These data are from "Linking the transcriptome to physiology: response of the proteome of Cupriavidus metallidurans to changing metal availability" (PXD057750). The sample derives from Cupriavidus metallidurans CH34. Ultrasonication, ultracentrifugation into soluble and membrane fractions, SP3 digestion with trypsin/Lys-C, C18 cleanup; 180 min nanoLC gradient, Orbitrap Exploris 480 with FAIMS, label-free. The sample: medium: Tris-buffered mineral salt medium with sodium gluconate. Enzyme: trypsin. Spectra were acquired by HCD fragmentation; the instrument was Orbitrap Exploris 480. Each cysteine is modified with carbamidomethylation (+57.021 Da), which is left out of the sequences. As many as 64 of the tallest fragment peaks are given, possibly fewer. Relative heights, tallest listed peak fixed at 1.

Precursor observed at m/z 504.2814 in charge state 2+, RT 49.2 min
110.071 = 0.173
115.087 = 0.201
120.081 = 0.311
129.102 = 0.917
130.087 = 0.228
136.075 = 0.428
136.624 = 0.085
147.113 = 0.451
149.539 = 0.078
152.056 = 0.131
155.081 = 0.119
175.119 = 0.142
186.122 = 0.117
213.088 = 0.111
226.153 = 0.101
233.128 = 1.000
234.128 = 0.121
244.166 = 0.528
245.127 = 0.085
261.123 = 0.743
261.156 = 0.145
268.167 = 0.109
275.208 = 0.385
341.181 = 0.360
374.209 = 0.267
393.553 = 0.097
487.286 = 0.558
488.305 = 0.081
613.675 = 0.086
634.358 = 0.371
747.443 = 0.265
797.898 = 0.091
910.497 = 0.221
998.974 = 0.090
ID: PYIFPDKK
Confidence: 0.99
Modified residues: none
Elemental formula: C50H74N10O12
Theoretical neutral mass: 1006.5488 Da
Explained intensity: 73%
Protein: Ferredoxin--NADP reductase 2 (Rmet_2452, Q1LKJ7)
Residues: 336-343
Taxon: Cupriavidus metallidurans
Specificity: one end was not made by the enzyme
Marked peaks: 120.08 [F immonium] | 129.10 [y1-H2O] | 130.09 [y1-NH3] | 136.08 [Y immonium] | 147.11 [y1] | 213.09 [internal PD] | 233.13 [a2] | 245.13 [internal FP] | 261.12 [b2] | 275.21 [y2] | 341.18 [internal PDK] | 374.21 [b3] | 487.29 [y4] | 634.36 [y5] | 747.44 [y6] | 910.50 [y7]